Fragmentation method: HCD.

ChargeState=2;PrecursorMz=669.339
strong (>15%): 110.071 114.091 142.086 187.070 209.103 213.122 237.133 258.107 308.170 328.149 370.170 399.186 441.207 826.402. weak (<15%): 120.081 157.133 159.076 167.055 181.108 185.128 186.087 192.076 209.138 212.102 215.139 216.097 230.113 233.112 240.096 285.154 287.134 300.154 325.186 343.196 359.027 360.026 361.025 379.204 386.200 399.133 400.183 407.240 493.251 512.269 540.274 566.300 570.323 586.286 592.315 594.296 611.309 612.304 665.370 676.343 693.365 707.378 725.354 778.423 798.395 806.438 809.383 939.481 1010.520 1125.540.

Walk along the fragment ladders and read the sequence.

The precursor ion at m/z 669.339 carries charge 2+, so its neutral mass is 1336.663 Da.

The y ions, taken from the C-terminus, build up from water plus a proton (19.018):
y2 233.112: +214.094 = tentatively D + V, order unknown
y3 370.170: +137.058 = H
y4 441.207: +71.037 = A
y5 540.274: +99.067 = V
y6 611.309: +71.035 = A
y7 725.354: +114.045 = N
y8 826.402: +101.048 = T
y9 939.481: +113.079 = L/I
y10 1010.520: +71.039 = A
y11 1125.540: +115.020 = D
From the last y ion to the whole peptide (MH+): 212.13 = a gap, not read here

b ions, from the N-terminus, starting at a proton (1.007):
b1 142.086: +141.079 = V with the terminal +42.01
b2 213.122: +71.036 = A
b3 328.149: +115.027 = D
b4 399.186: +71.037 = A
b5 512.269: +113.083 = L/I
b(n) 798.395: +286.126 = a gap, not read here

Result: [+42.0106]-VADALTNAVAH[gap 214.094], incomplete where a mass is shown. Read L as L or I.

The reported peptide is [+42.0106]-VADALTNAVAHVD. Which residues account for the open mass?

- VD: calculated 214.095, observed 214.094
Total: 1336.662 Da calculated, 1336.663 Da from the precursor.

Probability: 0.99
What each peak is:
  142.09 b1
  328.15 b3
  399.19 b4
  114.09 a1
  370.17 y3
  209.10 internal AH
  258.11 internal ADA
  213.12 b2
  187.07 internal AD
  441.21 y4
  308.17 internal VAH
  110.07 imm(H)
  826.40 y8
  237.13 internal HV
  725.35 y7
  159.08 internal AD-CO
  540.27 y5
  209.14 internal HV-CO
  798.40 b8
  939.48 y9
  287.13 internal TNA
  233.11 y2
  611.31 y6
  512.27 b5
  181.11 internal AH-CO
  215.14 internal LT
  185.13 a2
  300.15 a3
  285.15 internal NAV
  407.24 internal VAHV
  1010.52 y10
  216.10 internal TN
  1125.54 y11
  386.20 internal TNAV
  186.09 internal NA
  379.20 internal AVAH